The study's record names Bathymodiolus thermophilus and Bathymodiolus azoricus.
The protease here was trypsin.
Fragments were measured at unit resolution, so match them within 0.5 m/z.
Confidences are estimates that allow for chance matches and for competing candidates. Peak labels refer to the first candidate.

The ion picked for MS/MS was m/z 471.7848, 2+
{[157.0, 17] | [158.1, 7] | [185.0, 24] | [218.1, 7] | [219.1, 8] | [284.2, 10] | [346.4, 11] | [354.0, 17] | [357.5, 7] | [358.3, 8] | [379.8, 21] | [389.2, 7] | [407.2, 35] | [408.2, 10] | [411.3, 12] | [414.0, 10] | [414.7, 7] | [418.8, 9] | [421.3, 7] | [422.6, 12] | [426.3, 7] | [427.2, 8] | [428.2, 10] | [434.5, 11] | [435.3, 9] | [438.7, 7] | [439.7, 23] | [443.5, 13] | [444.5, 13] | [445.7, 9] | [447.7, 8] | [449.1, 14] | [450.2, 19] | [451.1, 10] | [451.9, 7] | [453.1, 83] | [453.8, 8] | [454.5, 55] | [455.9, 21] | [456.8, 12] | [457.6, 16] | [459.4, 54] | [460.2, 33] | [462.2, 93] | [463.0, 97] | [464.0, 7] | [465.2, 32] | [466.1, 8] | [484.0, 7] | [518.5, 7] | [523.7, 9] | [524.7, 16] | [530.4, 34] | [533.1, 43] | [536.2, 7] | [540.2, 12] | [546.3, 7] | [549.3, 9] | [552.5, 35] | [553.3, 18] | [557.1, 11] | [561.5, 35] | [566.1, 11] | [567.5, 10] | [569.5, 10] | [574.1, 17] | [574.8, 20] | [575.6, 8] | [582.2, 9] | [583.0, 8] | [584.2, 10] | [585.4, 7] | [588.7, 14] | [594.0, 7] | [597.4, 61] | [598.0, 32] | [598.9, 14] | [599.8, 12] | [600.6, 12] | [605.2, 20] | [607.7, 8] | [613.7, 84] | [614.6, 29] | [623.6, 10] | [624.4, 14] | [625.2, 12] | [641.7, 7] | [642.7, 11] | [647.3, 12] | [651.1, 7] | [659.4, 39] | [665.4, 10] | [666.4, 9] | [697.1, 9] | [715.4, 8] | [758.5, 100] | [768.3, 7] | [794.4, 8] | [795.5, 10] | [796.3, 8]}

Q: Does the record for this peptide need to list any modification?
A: No reportable modification.

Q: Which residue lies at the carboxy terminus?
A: Lysine, i.e. K.

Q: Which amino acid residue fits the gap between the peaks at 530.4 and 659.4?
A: Observed difference: 129.0. Matching residue: glutamate (E). Residue mass: 129.0.

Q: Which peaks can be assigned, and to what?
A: 218.1 = y2 +AK; 459.4 = y4 +LQ; 530.4 = y5 +A; 659.4 = y6 +E; 758.5 = y7 +V; 185.0 = b2 +AI; 284.2 = b3 +V; 597.4 = b6 +EAL; 463.0 = precursor-H2O^2

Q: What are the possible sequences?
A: AIVEALQAK
Est. probability: 99%
Could also be: n/a

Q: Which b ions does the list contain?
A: b2, b3 and b6.

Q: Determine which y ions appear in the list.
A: y2, y4, y5, y6 and y7.

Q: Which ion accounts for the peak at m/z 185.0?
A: m/z 185.0 is b2: the first 2 residues (AI), charge 1+.

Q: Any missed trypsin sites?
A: No, none.